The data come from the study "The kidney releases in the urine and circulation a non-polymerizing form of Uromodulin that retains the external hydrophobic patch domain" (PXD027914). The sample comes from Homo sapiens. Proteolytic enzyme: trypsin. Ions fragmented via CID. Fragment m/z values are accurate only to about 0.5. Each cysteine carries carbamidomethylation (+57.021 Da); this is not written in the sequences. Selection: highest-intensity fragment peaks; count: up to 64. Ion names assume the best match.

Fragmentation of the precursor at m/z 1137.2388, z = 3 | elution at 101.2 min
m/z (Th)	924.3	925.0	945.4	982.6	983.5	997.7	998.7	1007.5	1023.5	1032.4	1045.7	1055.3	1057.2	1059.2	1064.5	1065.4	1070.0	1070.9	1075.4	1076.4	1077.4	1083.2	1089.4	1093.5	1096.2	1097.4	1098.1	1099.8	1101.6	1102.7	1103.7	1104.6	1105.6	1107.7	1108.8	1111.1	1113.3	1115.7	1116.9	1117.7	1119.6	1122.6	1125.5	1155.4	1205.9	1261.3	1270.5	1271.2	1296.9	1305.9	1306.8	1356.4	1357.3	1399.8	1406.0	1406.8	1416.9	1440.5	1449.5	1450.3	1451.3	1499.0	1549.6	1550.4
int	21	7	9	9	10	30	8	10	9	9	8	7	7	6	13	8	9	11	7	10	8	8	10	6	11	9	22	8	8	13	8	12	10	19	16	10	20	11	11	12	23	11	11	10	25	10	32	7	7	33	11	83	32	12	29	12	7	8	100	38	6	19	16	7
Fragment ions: 924.3 is y16++ | 982.6 is b10-H2O | 997.7 is y17++ | 1101.6 is b11 | 1155.4 is y20++ | 1205.9 is y21++ | 1270.5 is y22++ | 1305.9 is y23++ | 1356.4 is y24++ | 1406.0 is y25++ | 1416.9 is b14 | 1449.5 is y26++ | 1499.0 is y27++ | 1549.6 is y28++
Sequences that fit:
1. SPQTVSVTAETDTVFPCEATGKPKPFVTWTK (0.90)
Modifications: only the fixed ones
Monoisotopic mass: 3408.6912 Da
Error: +1.0 ppm
Intensity explained: 43%
Bonds covered: 11 of 30
Species: Homo sapiens